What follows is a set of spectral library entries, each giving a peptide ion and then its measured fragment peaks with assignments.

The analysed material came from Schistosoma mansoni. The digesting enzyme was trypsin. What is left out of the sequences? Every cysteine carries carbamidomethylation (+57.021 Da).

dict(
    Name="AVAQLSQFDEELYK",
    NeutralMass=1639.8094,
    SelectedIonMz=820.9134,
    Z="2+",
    peaks=[(129.102, 7, "y1-H2O"), (130.086, 6, "y1-NH3"), (136.076, 8, "imm Y"), (143.118, 48, "a2"), (147.113, 13, "y1"), (171.113, 57, "b2"), (197.129, 6), (200.103, 50, "int(AQ)"), (214.155, 5, "a3"), (216.098, 6, "int(SQ)"), (239.175, 2), (242.150, 17, "b3"), (245.077, 2, "int(DE)"), (259.093, 3, "int(EE)"), (259.177, 11), (292.166, 2, "y2-H2O"), (296.161, 2), (299.171, 7, "int(VAQ)"), (310.176, 15, "y2"), (313.187, 12, "int(AQL)"), (327.168, 2), (329.182, 4, "int(QLS)"), (365.146, 9), (367.234, 2), (370.209, 11, "b4"), (374.120, 4, "int(DEE)"), (384.225, 4), (392.147, 2, "int(FDE)"), (395.168, 2), (395.228, 2), (401.885, 3), (423.261, 13, "y3"), (438.272, 4), (455.299, 4, "a5"), (483.294, 3, "b5"), (487.204, 4, "int(DEEL)"), (503.177, 3), (521.187, 7, "int(FDEE)"), (552.303, 12, "y4"), (587.284, 2), (607.234, 3), (632.218, 3), (634.272, 2), (663.336, 2, "y5-H2O"), (681.345, 19, "y5"), (718.268, 2), (736.281, 7), (796.372, 24, "y6"), (831.353, 7), (849.360, 10), (910.406, 2), (943.441, 39, "y7"), (1053.482, 6, "y8-H2O"), (1054.474, 13, "y8-NH3"), (1071.505, 11, "y8"), (1141.521, 2), (1158.533, 100, "y9"), (1254.602, 2), (1271.619, 49, "y10"), (1382.643, 2, "y11-NH3"), (1400.657, 2), (1470.706, 9, "y12"), (1607.415, 3), (1607.649, 7)]
)
Confidence: confident, 99%

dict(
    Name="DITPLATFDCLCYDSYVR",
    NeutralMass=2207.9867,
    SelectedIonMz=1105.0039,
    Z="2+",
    peaks=[(157.134, 8), (170.618, 4), (170.626, 4), (174.330, 4), (175.119, 21, "y1"), (183.149, 46, "int(PL-CO)"), (184.261, 5), (191.491, 4), (194.369, 4), (195.691, 4), (197.128, 4), (201.123, 54, "a2"), (203.056, 6), (211.144, 35, "int(PL)"), (229.118, 20, "b2"), (244.166, 24), (247.683, 4), (250.697, 4), (272.160, 6), (282.181, 24, "int(PLA)"), (284.161, 5), (294.181, 5, "int(ITP-H2O)"), (312.192, 12, "int(ITP)"), (313.662, 4), (330.166, 6, "b3"), (331.199, 5), (365.219, 8), (367.333, 6), (383.195, 7), (383.229, 8, "int(TPLA)"), (392.205, 6), (392.243, 18), (392.268, 6), (397.206, 11), (445.330, 5), (469.743, 6), (503.716, 5), (511.248, 5), (524.285, 39, "y4"), (534.485, 5), (571.655, 8), (583.405, 5), (639.310, 7, "y5"), (802.375, 11, "y6"), (887.025, 6), (962.403, 53, "y7"), (1075.482, 19, "y8"), (1174.349, 7), (1235.517, 55, "y9"), (1256.499, 9), (1280.725, 10), (1318.991, 9), (1350.535, 57, "y10"), (1440.761, 9), (1497.605, 64, "y11"), (1497.792, 10), (1568.592, 10), (1568.984, 41), (1569.171, 11), (1598.646, 100, "y12"), (1669.682, 38, "y13"), (1878.813, 9), (1879.830, 37, "y15"), (1918.426, 9)]
)
Confidence: confident, 99%